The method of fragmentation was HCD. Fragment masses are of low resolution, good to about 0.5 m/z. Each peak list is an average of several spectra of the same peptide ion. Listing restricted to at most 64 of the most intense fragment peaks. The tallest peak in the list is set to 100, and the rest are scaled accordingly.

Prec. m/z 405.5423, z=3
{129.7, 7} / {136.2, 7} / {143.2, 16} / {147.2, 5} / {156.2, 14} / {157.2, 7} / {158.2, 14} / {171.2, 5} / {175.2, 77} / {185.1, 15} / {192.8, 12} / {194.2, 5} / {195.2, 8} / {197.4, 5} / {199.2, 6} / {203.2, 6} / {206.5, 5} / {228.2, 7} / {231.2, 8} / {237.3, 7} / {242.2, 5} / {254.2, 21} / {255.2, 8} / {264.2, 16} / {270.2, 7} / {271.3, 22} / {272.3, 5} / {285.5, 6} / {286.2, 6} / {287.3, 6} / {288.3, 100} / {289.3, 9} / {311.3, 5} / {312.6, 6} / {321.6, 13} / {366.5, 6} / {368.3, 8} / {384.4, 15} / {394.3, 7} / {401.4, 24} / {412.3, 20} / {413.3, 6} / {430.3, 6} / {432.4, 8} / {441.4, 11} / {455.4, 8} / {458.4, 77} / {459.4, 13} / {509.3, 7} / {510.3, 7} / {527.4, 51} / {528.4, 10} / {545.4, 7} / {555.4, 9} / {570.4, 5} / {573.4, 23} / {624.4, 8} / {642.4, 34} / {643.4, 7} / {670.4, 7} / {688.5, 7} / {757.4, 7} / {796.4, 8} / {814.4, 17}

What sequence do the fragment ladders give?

The precursor ion (m/z 405.5423, charge 3+) has a neutral mass of 1213.605 Da.

Take water plus a proton (19.018) as the start and read the y series from the C-terminus:
y1 175.2: +156.2 = R
y2 288.3: +113.1 = L/I
y3 401.4: +113.1 = L/I
y4 458.4: +57.0 = G
y5 573.4: +115.0 = D
y6 688.5: +115.1 = D
From the last y ion up to MH+: 526.1 = a gap of unknown composition

b ladder (N-terminus first), start = proton (1.007):
b2 254.2: +253.2 = tentatively P + R, order unknown
b3 311.3: +57.1 = G
b4 412.3: +101.0 = T
b5 527.4: +115.1 = D
b6 642.4: +115.0 = D
b7 757.4: +115.0 = D
b8 814.4: +57.0 = G
From the end of the b ladder to the whole peptide (MH+, less water): 382.2 = a gap of unknown composition

That gives <253.2>GTDDDGLLR; these steps do not settle the rest. L = Leu or Ile.

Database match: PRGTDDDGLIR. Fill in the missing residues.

253.2 = PR (calculated 253.154)
Its calculated mass is 1213.605 Da, and the precursor gives 1213.605.

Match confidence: very strong, 98%
Assignments:
b3²⁺ 156.2
y1-NH3 158.2
y1 175.2
b2 254.2
b5²⁺ 264.2
y2-H2O 270.2
y2-NH3 271.3
y5²⁺ 287.3
y2 288.3
b3 311.3
b6²⁺ 321.6
y3-NH3 or a4 384.4
b4-H2O 394.3
y3 401.4
b4 412.3
b4 isotope 413.3
y4-NH3 441.4
y4 458.4
y4 isotope 459.4
b5-H2O 509.3
b5 527.4
b5 isotope 528.4
y5-H2O 555.4
y5 573.4
b6-H2O 624.4
b6 642.4
b6 isotope 643.4
y6-H2O 670.4
y6 688.5
b7 757.4
b8-H2O 796.4
b8 814.4